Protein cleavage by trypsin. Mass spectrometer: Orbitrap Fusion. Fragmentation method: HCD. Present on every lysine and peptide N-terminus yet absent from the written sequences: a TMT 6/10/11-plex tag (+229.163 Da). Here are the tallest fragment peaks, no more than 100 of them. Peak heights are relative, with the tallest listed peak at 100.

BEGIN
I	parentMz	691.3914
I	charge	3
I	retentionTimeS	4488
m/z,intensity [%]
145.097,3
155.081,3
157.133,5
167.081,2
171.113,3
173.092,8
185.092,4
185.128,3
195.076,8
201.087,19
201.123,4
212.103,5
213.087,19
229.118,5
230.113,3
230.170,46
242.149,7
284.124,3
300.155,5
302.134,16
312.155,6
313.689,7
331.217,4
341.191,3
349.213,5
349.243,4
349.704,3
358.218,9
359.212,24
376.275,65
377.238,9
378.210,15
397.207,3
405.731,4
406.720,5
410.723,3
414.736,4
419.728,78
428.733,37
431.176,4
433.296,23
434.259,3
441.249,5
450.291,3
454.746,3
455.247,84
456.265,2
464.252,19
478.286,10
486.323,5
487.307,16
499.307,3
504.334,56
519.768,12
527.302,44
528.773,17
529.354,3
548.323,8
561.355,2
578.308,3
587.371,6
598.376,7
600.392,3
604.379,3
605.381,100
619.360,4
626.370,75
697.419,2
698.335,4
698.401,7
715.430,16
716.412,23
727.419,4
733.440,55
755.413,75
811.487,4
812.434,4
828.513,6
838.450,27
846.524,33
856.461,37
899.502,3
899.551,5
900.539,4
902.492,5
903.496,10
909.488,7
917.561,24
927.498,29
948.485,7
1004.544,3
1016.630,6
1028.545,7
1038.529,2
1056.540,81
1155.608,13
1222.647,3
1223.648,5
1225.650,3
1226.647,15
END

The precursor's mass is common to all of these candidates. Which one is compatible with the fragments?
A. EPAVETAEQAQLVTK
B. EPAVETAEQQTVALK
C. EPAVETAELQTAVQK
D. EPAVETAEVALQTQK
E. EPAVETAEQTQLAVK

D
b and y ions matched to peaks: 10 for A, 10 for B, 11 for C, 17 for D and 10 for E.

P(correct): 99%
Assigned peaks: 145.097 int(TA-CO) | 155.081 int(TA-H2O) | 157.133 int(AL-CO) | 171.113 int(AV) | 173.092 int(TA) | 185.128 int(AL) | 201.087 int(AE) | 201.123 int(VE-CO) | 212.103 int(QT-H2O) | 229.118 int(VE) | 230.113 int(QT) | 230.170 intact tag | 242.149 int(LQ) | 284.124 int(ETA-H2O) | 300.155 int(AVE) | 302.134 int(ETA) | 331.217 a1+ | 358.218 y4-H2O++ | 359.212 b1+ | 376.275 y1+ | 397.207 int(PAVE) | 431.176 int(ETAE) | 456.265 b2+ | 486.323 y2-H2O+ | 487.307 y2-NH3+ | 499.307 a3+ | 504.334 y2+ | 527.302 b3+ | 587.371 y3-H2O+ | 598.376 a4+ | 605.381 y3+ | 626.370 b4+ | 715.430 y4-H2O+ | 716.412 y4-NH3+ | 727.419 a5+ | 733.440 y4+ | 755.413 b5+ | 828.513 y5-H2O+ | 838.450 b6-H2O+ | 846.524 y5+ | 856.461 b6+ | 899.502 a7+ | 899.551 y6-H2O+ | 900.539 y6-NH3+ | 909.488 b7-H2O+ | 917.561 y6+ | 927.498 b7+ | 1016.630 y7+ | 1028.545 a8+ | 1038.529 b8-H2O+ | 1056.540 b8+ | 1155.608 b9+ | 1226.647 b10+